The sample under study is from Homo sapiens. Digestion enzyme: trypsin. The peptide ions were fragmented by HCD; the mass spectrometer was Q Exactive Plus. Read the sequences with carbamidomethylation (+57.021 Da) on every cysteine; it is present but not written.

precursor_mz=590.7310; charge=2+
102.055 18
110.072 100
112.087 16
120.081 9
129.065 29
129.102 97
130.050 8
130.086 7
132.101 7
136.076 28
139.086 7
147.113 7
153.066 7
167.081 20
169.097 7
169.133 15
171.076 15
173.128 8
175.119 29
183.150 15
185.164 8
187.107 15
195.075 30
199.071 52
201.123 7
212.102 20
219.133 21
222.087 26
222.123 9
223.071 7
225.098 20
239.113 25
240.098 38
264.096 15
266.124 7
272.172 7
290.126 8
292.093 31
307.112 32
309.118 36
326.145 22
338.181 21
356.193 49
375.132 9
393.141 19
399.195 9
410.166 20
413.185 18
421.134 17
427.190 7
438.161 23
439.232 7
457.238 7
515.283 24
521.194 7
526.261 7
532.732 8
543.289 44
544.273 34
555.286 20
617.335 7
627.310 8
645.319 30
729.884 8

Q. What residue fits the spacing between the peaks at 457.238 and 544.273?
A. The spacing comes out at 87.035. That corresponds to serine (S), residue mass 87.032.

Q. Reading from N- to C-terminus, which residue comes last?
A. Leucine or isoleucine, symbol L/I.

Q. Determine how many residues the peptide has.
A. Length: 10 residues.

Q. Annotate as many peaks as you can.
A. y1 +I at 132.101, y2 +S at 219.133, y3 +H at 356.193, y4 +T at 457.238, y5 +S at 544.273, y6 +T at 645.319, b2 +(pyro)-QQ at 240.098, y2-H2O at 201.123, y3-H2O at 338.181, y4-H2O at 439.232, y5-H2O at 526.261, y6-H2O at 627.310, b2-H2O at 222.087, b2-NH3 at 223.071, b3-H3PO4 at 309.118, b4-H3PO4 at 438.161, a2 at 212.102, int. STH at 326.145, int. TSTH at 427.190, imm E at 102.055, imm H at 110.072

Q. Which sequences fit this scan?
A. (pyro)-QQS(ph)ETSTHSI (99%)

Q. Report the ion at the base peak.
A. m/z 110.072 is imm H: the immonium ion of histidine.

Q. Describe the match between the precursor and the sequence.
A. With a calculated m/z of 590.7295, the error comes to +2.5 ppm.

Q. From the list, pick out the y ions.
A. y1, y2, y3, y4, y5 and y6.

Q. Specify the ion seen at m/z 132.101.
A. m/z 132.101 is due to y1, that is, the last residue (I), charge 1+.